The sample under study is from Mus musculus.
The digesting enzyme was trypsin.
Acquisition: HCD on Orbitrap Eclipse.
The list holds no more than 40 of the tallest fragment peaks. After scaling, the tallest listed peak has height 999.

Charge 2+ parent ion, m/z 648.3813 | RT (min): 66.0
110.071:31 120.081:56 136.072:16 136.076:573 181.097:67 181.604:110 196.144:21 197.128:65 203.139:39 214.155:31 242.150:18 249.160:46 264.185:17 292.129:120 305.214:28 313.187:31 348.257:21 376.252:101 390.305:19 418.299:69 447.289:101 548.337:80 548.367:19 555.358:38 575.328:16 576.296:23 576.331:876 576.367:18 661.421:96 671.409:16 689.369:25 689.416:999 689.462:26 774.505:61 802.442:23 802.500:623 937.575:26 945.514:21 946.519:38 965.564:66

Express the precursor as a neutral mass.
With 1.00728 as the proton mass, (m/z − 1.00728) × 2 = 1294.748 Da.

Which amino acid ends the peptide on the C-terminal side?
A, that is, alanine.

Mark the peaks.
y2 +LA = 203.14 | b1 +[+304.2071]-A = 376.25 | b2 +A = 447.29 | b3 +E = 576.33 | b4 +I = 689.42 | b5 +L = 802.50 | b6 +Y = 965.56 | y3-H2O = 313.19 | b4-H2O = 671.41 | a1 = 348.26 | a3 = 548.34 | a4 = 661.42 | a5 = 774.51 | a6 = 937.58 | internal QL-CO = 214.16 | internal QL = 242.15 | internal YQ = 292.13 | immonium Y = 136.08 | whole tag = 305.21

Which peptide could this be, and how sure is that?
[+304.2071]-AAEILYQLA
Certainty: high, 99%
Also possible: -

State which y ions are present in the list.
y2.

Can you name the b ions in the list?
b1, b2, b3, b4, b5 and b6.

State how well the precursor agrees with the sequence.
m/z (calc) = 648.3801; error = +1.8 ppm.